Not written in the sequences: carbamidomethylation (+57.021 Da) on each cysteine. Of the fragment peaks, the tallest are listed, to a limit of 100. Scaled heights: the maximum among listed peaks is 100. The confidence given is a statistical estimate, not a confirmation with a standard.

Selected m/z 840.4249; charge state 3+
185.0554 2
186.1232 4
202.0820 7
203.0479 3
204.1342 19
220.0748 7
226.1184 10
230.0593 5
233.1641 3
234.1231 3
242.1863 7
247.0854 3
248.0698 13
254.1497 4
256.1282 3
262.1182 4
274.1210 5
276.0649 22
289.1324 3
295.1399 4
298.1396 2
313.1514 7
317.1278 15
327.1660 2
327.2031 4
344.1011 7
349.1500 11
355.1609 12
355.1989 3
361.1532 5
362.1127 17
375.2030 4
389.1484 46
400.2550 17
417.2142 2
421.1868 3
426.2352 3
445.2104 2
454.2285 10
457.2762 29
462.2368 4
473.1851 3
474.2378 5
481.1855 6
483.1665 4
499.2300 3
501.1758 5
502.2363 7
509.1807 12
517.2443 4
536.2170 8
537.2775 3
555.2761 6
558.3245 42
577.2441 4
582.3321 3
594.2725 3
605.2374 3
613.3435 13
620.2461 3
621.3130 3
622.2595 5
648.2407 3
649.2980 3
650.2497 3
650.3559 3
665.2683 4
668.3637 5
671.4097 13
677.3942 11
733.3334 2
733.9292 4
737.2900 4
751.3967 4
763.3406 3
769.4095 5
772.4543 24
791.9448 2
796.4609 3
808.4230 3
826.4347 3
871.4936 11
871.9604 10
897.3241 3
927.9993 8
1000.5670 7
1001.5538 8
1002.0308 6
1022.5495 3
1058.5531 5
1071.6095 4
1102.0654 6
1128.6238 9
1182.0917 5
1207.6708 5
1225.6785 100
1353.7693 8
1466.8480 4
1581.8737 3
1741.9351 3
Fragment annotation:
| m/z | ion |
|---|---|
| 204.13 | y2+ +GK |
| 400.26 | y4+ +PV |
| 457.28 | y5+ +G |
| 558.32 | y6+ +T |
| 671.41 | y7+ +I |
| 772.45 | y8+ +T |
| 1000.57 | y10+ +EV |
| 1071.61 | y11+ +A |
| 1128.62 | y12+ +G |
| 1225.68 | y13+ +P |
| 613.34 | y13++ |
| 1353.77 | y14+ +K |
| 677.39 | y14++ |
| 1466.85 | y15+ +L |
| 733.93 | y15++ |
| 1581.87 | y16+ +D |
| 1741.94 | y17+ +C |
| 928.00 | y18++ +L |
| 1058.55 | y20++ +NF |
| 1102.07 | y21++ +S |
| 1182.09 | y22++ +C |
| 317.13 | b3+ +GVC |
| 665.27 | b6+ +SNF |
| 186.12 | y2-H2O+ |
| 327.20 | y7-H2O++ |
| 1207.67 | y13-H2O+ |
| 501.18 | b5-NH3+ |
| 648.24 | b6-NH3+ |
| 289.13 | a3+ |
| 202.08 | internal SN |
| 220.07 | internal CS-CO |
| 226.12 | internal PGA |
| 230.06 | internal CS-H2O |
| 234.12 | internal NF-CO |
| 242.19 | internal LK |
| 248.07 | internal CS |
| 254.15 | internal GPV |
| 256.13 | internal TGP |
| 262.12 | internal NF |
| 274.12 | internal LC |
| 276.06 | internal CD |
| 344.10 | internal CSN-H2O |
| 349.15 | internal SNF |
| 355.16 | internal PGAE |
| 355.20 | internal TGPV |
| 362.11 | internal CSN |
| 375.20 | internal NFL |
| 389.15 | internal LCD |
| 421.19 | internal FLC |
| 454.23 | internal PGAEV |
| 462.24 | internal SNFL |
| 502.24 | internal LCDL |
| 509.18 | internal CSNF |
| 517.24 | internal CDLK |
| 536.22 | internal FLCD |
| 555.28 | internal PGAEVT |
Likeliest peptide: GVCSNFLCDLKPGAEVTITGPVGK
Confidence: 0.99
Could also be: -
Modified residues: only the fixed ones; Elemental formula: C109H179N29O35S2; Monoisotopic mass: 2518.2560 Da; Precursor error: -1.2 ppm; Bond coverage: 18 of 23; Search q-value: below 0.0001; Measured neutral mass: 2518.253 Da

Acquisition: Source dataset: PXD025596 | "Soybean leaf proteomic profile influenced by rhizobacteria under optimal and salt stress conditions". The sample comes from Glycine max. The sample: material: leaf; setting: growth chamber, vermiculite; time: 28 days after planting. Digestion: trypsin. Mass spectrometer: Q Exactive HF.